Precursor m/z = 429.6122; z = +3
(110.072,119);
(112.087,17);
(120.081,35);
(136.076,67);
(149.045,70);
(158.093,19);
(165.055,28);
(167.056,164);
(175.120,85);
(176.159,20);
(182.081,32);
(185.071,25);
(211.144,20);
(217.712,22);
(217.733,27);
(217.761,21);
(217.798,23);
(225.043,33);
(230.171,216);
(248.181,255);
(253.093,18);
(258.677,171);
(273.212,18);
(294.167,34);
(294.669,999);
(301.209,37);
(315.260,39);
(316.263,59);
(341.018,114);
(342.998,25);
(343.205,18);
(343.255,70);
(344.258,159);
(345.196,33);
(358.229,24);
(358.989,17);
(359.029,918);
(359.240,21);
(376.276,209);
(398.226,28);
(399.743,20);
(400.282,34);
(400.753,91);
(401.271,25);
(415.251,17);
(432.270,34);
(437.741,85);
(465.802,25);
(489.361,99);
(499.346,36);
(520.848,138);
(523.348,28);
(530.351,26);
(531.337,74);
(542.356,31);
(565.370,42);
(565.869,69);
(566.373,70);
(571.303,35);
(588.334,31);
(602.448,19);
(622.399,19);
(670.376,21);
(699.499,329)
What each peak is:
ion	m/z
y1 +K[TMT6plex]	376.276
y2 +L	489.361
y3 +L	602.448
y4 +P	699.499
b3 +[TMT6plex]-RSD	588.334
b3++	294.669
b5++ +PL	399.743
b3-NH3	571.303
imm R-NH3	112.087
intact tag	230.171
Top hit: [TMT6plex]-RSDPLLK[TMT6plex] [leaning, 80%]

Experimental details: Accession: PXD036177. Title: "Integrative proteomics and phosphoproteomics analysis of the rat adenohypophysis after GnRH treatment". The biological material was derived from Rattus norvegicus. The protease here was trypsin. Peptides were fragmented with HCD and the spectra were recorded on Q Exactive HF.